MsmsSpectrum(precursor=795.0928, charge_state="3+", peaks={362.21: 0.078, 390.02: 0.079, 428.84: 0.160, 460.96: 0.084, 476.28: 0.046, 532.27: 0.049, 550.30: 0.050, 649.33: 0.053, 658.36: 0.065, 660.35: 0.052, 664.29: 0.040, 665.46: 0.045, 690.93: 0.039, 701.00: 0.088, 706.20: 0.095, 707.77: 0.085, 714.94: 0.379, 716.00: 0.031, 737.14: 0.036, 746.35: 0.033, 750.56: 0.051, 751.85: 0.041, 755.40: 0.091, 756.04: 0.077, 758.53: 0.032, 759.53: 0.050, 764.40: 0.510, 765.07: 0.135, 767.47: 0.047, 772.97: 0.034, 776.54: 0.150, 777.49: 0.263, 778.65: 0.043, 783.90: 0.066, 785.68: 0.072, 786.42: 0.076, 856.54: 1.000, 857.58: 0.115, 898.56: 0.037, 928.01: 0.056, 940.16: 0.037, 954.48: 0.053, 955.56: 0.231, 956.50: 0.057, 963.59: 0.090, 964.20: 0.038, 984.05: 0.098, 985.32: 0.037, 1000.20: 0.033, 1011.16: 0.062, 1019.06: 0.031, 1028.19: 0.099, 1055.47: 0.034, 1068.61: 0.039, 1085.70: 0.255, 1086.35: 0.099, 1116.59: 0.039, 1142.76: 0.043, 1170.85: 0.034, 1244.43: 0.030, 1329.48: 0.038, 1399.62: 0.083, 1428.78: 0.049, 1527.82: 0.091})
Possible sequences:
1. VNDEATEEDLKALVPVIAISEK [confident, 99%]
Modifications: none
Chemical formula: C104H175N25O38
Backbone bonds with an ion: 14 of 21
Order not fixed by the main ion series: T6-D9, P15-V16, I17-A18, S20-K22
Fragment assignments:
  856.54 y8+
  764.40 b14++
  714.94 b13++
  1085.70 y20++
  955.56 y9+
  428.84 y8++
  857.58 y8+ isotope
  1028.19 y19++
  706.20 b13-H2O++ or b13-NH3++
  1527.82 b14+
  755.40 b14-H2O++
  963.59 y18++
  460.96 y13+++
  658.36 b12++
  1011.16 b19++
  956.50 y9+ isotope
  928.01 y17++
  660.35 y6+
  1428.78 b13+
  476.28 y4+
  1142.76 y21++
  690.93 y13++
  1068.61 y10+
  1116.59 b10+
  985.32 b9-H2O+
  1244.43 b11+

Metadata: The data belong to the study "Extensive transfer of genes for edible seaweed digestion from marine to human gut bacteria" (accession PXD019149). Sample origin: Bacteroides thetaiotaomicron. Cells harvested in mid-exponential phase; soluble proteome by sonication, then SDS-PAGE with 10 gel slices and trypsin digestion; nano-UPLC C18 reversed-phase on LTQ-Orbitrap. The digest was prepared with trypsin. The mass spectrometer was LTQ Orbitrap Classic. Fragments were measured at unit resolution, so match them within 0.5 m/z.